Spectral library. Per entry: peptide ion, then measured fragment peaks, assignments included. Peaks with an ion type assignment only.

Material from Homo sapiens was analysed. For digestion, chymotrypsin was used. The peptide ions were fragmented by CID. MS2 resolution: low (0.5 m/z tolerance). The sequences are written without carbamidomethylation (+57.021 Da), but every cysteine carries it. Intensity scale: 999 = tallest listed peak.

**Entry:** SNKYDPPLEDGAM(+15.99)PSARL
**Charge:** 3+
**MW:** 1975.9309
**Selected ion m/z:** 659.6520
(543.33;837) [y5]
(544.36;224) [y5 13C]
(580.66;242) [b10^2]
(608.27;525) [b5]
(609.35;157) [b5 13C]
(685.56;826) [y13^2]
(690.35;153) [y6]
(691.40;85) [y6 13C]
(718.06;999) [b13^2]
(818.41;91) [y8]
(824.58;103) [y15^2]
(845.57;86) [b16^2]
(915.50;99) [b8]
(923.56;103) [b17^2]
(933.42;87) [y9]
Reliability: 99%